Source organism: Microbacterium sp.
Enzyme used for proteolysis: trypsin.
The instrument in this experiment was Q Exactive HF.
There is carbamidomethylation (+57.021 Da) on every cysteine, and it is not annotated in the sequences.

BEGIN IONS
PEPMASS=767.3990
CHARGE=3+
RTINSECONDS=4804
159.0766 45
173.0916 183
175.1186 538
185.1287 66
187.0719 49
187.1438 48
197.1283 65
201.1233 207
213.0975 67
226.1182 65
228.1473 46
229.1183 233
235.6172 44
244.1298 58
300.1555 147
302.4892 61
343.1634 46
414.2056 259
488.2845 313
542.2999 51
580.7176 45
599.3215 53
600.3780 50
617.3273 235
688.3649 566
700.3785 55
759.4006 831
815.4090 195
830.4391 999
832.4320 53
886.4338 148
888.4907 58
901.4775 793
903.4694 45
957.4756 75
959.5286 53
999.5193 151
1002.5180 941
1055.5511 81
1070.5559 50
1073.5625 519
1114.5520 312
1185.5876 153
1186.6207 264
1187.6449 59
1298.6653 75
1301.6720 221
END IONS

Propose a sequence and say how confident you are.
ARADKGTDAIDLATAAAAEAIER (high)

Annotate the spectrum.
159.08: internal-GT
173.09: internal-AT
175.12: y(1)
185.13: internal-AI
187.07: internal-AD
201.12: internal-ID-CO
228.15: b(2)
229.12: internal-ID
244.13: internal-DK
300.16: y(5)-H2O^2+
343.16: internal-AAAE
414.21: b(4)
488.28: y(4)
542.30: b(5)
599.32: b(6)
617.33: y(5)
688.36: y(6)
700.38: b(7)
759.40: y(7)
815.41: b(8)
830.44: y(8)
886.43: b(9)
901.48: y(9)
999.52: b(10)
1002.52: y(10)
1055.55: y(11)-H2O
1073.56: y(11)
1114.55: b(11)
1186.62: y(12)
1298.67: b(13)
1301.67: y(13)